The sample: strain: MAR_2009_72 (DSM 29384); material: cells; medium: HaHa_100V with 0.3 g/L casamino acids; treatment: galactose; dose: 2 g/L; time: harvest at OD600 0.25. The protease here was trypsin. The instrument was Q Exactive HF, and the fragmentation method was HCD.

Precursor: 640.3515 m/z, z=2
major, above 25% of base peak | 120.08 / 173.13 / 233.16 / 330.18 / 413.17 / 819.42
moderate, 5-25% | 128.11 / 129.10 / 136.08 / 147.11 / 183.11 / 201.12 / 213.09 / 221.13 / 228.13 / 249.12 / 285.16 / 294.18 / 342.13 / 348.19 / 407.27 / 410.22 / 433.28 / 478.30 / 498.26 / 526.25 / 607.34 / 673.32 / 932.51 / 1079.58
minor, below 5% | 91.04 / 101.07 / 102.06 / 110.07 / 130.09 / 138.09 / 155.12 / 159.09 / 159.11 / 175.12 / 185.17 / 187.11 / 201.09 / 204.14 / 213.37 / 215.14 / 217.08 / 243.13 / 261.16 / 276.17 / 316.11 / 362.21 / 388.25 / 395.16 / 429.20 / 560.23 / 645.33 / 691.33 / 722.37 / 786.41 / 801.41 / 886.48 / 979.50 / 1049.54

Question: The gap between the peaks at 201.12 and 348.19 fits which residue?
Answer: For a gap of 147.07, the match is phenylalanine (F), with residue mass 147.07.

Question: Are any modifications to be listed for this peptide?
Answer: Modifications to report: none.

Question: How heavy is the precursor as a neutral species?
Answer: 1278.688 Da, obtained as 2 × (m/z − 1.00728).

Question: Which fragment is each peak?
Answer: y1 = 147.11, y2 = 294.18, y3 = 407.27, y4 = 478.30, y5 = 607.34, y6 = 722.37, y7 = 819.42, y7 2+ = 410.22, y8 = 932.51, y9 = 1079.58, b2 = 201.12, b3 = 348.19, y1-H2O = 129.10, y1-NH3 = 130.09, y2-H2O = 276.17, y7-H2O = 801.41, b2-H2O = 183.11, b3-H2O = 330.18, a2 = 173.13, int. EA = 201.09, int. PD = 213.09, int. TF-CO = 221.13, int. FI-CO = 233.16, int. TF = 249.12, int. FI = 261.16, int. DEA = 316.11, int. PDE = 342.13, int. TFI = 362.21, int. PDEA = 413.17, int. DEAI = 429.20, int. PDEAI = 526.25, int. PDEAIF = 673.32, imm(E) = 102.06, imm(F) = 120.08

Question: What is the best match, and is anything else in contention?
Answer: VTFIPDEAIFK
Confidence in the match: 99%

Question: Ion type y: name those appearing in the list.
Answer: y1, y2, y3, y4, y5, y6, y7, y8 and y9.